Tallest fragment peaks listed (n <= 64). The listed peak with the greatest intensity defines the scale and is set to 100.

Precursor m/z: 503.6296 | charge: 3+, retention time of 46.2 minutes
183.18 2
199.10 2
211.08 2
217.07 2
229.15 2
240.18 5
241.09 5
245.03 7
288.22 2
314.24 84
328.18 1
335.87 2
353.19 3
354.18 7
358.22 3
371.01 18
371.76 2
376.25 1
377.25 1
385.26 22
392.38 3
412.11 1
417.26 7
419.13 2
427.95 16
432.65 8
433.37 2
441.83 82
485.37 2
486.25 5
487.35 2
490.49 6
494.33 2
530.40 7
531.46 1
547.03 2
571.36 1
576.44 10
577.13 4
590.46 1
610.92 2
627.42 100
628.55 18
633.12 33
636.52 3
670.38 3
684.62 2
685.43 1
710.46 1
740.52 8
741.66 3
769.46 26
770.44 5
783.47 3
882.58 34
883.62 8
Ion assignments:
m/z 627.42: y5
m/z 314.24: y5^2
m/z 740.52: y6
m/z 670.38: b6
m/z 769.46: b7
m/z 385.26: b7^2
m/z 882.58: b8
m/z 441.83: b8^2
m/z 432.65: b8-H2O^2
m/z 371.01: y6^2 or y10^3
m/z 628.55: y5 13C
m/z 741.66: y6 13C
m/z 770.44: b7 13C
m/z 883.62: b8 13C
Ranked matches: {"RELALSVLETHLK": "50%", "something unlisted": "50%"}
Observed mass: 1507.867 Da

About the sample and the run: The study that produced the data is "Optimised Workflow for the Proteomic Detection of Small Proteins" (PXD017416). In terms of species, the sample is from Bacillus subtilis subsp. subtilis str. 168. Conditions of this sample: strain: 168 trp+; material: cells (intracellular proteins); extract: Lys-C digest; method: LTQ Orbitrap Elite, CID. How were the ions fragmented? By CID. Fragment m/z values are accurate only to about 0.5.